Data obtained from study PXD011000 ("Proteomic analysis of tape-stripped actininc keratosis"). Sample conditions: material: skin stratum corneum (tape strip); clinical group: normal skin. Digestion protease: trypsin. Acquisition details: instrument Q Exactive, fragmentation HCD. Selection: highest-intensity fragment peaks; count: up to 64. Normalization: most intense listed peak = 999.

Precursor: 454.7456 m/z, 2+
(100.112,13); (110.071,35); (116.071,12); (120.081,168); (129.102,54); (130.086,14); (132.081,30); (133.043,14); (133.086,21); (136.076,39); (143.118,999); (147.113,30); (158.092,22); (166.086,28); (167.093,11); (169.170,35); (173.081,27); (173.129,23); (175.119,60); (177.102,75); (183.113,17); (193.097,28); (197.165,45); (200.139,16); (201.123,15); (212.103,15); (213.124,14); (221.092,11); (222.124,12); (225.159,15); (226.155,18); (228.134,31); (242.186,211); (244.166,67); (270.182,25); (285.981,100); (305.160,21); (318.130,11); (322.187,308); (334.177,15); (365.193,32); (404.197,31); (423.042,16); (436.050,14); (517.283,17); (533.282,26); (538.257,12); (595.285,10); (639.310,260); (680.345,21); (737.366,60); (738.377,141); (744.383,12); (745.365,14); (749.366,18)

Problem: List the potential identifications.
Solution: [Carbamidomethyl]-IVTTDFR
Confidence: good, 90%
Could also be: n/a

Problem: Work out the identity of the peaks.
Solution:
- y1, 175.119
- y2, 322.187
- y4, 538.257
- y5, 639.310
- y6, 738.377
- b2, 270.182
- y1-NH3, 158.092
- y2-NH3, 305.160
- a1, 143.118
- a2, 242.186
- internal-VT-CO, 173.129
- internal-VT-H2O, 183.113
- internal-VT, 201.123
- internal-TTD, 318.130
- F immonium, 120.081

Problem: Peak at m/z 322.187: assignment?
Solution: m/z 322.187 is due to y2, that is, the last 2 residues (FR), charge 1+.